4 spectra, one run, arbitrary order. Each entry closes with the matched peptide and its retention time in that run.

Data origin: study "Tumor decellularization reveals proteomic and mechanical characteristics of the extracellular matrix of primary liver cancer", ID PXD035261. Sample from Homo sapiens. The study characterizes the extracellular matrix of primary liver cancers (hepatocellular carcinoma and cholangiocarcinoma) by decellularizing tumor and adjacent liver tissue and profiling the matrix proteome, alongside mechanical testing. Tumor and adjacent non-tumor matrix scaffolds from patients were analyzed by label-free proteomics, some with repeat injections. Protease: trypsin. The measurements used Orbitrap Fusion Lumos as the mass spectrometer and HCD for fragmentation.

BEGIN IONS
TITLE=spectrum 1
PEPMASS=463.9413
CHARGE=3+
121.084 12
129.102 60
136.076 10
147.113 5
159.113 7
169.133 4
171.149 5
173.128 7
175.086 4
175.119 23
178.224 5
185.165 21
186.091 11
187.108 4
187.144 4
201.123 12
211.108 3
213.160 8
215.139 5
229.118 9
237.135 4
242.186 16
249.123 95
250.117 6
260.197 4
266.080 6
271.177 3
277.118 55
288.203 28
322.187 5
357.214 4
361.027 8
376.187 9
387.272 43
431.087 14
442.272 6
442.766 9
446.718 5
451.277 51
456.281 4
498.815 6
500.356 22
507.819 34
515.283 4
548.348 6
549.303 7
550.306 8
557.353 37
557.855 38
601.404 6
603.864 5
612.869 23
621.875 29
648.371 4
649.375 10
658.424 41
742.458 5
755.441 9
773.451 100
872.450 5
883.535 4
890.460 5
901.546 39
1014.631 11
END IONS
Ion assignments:
mz,ion
175.119,y1
288.203,y2
387.272,y3
500.356,y4
601.404,y5
658.424,y6
773.451,y7
901.546,y8
451.277,y8 2+
1014.631,y9
507.819,y9 2+
557.353,y10 2+
621.875,y11 2+
277.118,b2
376.187,b3
890.460,b8
271.177,y2-NH3
755.441,y7-H2O
883.535,y8-H2O
442.272,y8-H2O 2+
442.766,y8-NH3 2+
498.815,y9-H2O 2+
548.348,y10-H2O 2+
612.869,y11-H2O 2+
872.450,b8-H2O
249.123,a2
185.165,internal VL-CO
187.144,internal TL-CO
201.123,internal EV-CO
211.108,internal EV-H2O
213.160,internal VL
215.139,internal TL
229.118,internal EV
242.186,internal LK
357.214,internal LKN[Deamidated]
456.281,internal VLKN[Deamidated]
557.855,y10 2+ isotope
Best match: FEVLKN[Deamidated]GTLVIR
Chance of being right: 0.99
RT (min): 72.9

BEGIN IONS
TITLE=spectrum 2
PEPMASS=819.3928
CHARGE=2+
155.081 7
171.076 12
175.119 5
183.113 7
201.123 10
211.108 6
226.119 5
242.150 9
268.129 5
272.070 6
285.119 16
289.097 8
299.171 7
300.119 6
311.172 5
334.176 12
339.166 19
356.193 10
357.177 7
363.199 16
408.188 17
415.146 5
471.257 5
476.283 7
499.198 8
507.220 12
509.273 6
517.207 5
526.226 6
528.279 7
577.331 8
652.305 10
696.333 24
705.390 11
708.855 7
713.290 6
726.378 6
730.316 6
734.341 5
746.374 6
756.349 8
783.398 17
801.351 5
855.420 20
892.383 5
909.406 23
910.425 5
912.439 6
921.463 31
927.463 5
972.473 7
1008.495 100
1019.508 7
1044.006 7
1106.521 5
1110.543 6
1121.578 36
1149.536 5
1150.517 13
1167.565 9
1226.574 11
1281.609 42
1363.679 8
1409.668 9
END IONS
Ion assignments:
mz,ion
175.119,y1
363.199,y3
476.283,y4
577.331,y5
705.390,y6
921.463,y8
1008.495,y9
1121.578,y10
1281.609,y11
1409.668,y12
357.177,b3
517.207,b4
696.333,y12-H2O 2+
211.108,b2-H2O
339.166,b3-H2O
499.198,b4-H2O
801.351,b7-NH3
201.123,a2
289.097,internal QC[Carbamidomethyl]
Best match: EVQC[Carbamidomethyl]LSTN[Deamidated]QTLSTR
Chance of being right: 0.95
RT (min): 43.8

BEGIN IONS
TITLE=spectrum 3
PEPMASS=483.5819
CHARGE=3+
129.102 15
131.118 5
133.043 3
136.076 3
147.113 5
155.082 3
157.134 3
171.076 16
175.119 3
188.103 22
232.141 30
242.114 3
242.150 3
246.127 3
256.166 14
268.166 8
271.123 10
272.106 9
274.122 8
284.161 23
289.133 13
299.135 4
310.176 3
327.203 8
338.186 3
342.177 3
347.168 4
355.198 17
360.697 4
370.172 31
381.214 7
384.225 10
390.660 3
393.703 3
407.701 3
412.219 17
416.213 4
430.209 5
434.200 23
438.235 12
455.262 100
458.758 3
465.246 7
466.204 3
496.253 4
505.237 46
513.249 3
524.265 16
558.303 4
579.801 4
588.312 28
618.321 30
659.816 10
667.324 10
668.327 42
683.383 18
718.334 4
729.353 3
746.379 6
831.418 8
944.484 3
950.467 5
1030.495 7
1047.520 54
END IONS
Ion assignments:
mz,ion
175.119,y1
232.141,y2
347.168,y3
434.200,y4
505.237,y5
618.321,y6
746.379,y7
950.467,y9
1047.520,y10
524.265,y10 2+
588.312,y11 2+
668.327,y12 2+
274.122,b2
831.418,b7
416.213,b7 2+
729.353,y7-NH3
1030.495,y10-NH3
579.801,y11-NH3 2+
659.816,y12-NH3 2+
407.701,b7-NH3 2+
246.127,a2
155.082,internal PG
242.150,internal QL
289.133,internal C[Carbamidomethyl]K
430.209,internal PGFQ
133.043,imm C(cam)
Best match: IC[Carbamidomethyl]KPGFQLASDGR
Chance of being right: 0.99
RT (min): 45.5

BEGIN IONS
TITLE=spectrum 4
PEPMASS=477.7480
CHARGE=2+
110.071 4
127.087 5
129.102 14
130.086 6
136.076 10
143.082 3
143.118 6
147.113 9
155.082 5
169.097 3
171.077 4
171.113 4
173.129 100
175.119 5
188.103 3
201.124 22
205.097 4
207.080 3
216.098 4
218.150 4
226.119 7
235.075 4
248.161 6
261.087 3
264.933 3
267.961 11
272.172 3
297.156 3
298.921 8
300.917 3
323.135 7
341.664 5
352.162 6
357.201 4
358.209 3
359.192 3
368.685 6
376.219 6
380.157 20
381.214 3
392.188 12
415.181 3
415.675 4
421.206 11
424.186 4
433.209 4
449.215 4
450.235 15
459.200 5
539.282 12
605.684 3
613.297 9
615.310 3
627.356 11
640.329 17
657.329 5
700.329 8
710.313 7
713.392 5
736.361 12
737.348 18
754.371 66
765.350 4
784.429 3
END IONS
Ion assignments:
mz,ion
147.113,y1
248.161,y2
376.219,y3
539.282,y4
640.329,y5
754.371,y6
201.124,b2
129.102,y1-H2O
130.086,y1-NH3
358.209,y3-H2O
359.192,y3-NH3
736.361,y6-H2O
737.348,y6-NH3
368.685,y6-H2O 2+
297.156,b3-H2O
173.129,a2
188.103,internal NT-CO
216.098,internal NT
136.076,imm Y
Best match: SLNTYQTK
Chance of being right: 0.99
RT (min): 23.4